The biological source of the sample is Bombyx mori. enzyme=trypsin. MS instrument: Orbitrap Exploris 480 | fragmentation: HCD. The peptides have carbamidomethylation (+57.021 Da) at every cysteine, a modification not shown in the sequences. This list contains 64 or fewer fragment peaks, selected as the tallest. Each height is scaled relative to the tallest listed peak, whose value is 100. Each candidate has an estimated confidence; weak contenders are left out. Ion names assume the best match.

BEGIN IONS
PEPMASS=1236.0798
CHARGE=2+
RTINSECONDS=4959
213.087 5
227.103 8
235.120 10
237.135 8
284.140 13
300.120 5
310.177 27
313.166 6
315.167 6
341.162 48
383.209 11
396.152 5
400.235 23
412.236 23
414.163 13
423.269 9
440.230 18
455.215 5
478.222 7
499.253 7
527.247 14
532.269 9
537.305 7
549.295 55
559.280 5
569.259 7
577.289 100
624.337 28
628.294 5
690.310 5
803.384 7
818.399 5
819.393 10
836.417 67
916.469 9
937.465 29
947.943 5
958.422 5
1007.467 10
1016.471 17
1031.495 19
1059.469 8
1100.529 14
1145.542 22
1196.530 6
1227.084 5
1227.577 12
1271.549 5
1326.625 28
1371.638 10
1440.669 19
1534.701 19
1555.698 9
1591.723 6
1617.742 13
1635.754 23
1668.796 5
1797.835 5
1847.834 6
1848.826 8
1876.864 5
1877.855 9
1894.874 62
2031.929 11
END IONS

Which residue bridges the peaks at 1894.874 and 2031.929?
Delta = 137.055; match: histidine (H) (residue mass 137.059).

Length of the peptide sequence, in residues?
Length: 21 residues.

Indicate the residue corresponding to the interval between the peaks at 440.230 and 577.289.
The spacing comes out at 137.059. That corresponds to histidine (H), residue mass 137.059.

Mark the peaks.
213.09: int(PD), 227.10: int(PE), 235.12: int(HP), 237.14: int(VH), 284.14: int(PW), 300.12: int(PDS), 310.18: y2, 313.17: a3, 315.17: int(SNL), 341.16: b3, 383.21: int(PWV), 412.24: a4, 414.16: int(PDSN), 440.23: b4, 455.22: int(PEID), 527.25: int(PDSNL), 537.31: y4, 549.30: a5, 559.28: b5-H2O, 569.26: int(PEIDN), 577.29: b5, 624.34: y5, 690.31: int(PDSNLY), 803.38: b7, 818.40: y7-H2O, 819.39: y7-NH3, 836.42: y7, 916.47: b8, 937.47: y8, 947.94: y16++, 1007.47: y17-H2O++, 1016.47: y17++, 1031.50: b9, 1100.53: y9, 1145.54: b10, 1227.08: p-H2O++, 1227.58: p-NH3++, 1326.63: y11, 1371.64: b12, 1440.67: y12, 1534.70: b13, 1555.70: y13, 1617.74: b14-H2O, 1635.75: b14, 1797.84: y15, 1847.83: b16, 1848.83: b16 iso1, 1876.86: y16-H2O, 1877.86: y16-NH3, 1894.87: y16, 2031.93: y17

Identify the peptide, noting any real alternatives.
GPWVHPEIDNPEYTPDSNLYK (99%)

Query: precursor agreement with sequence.
The theoretical m/z is 1236.0793, which gives an error of +0.4 ppm.

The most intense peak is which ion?
Peak m/z 577.289 -> b5: the first 5 residues (GPWVH), charge 1+.

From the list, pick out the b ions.
b3, b4, b5, b7, b8, b9, b10, b12, b13, b14 and b16.

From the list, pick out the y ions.
y2, y4, y5, y7, y8, y9, y11, y12, y13, y15, y16 and y17.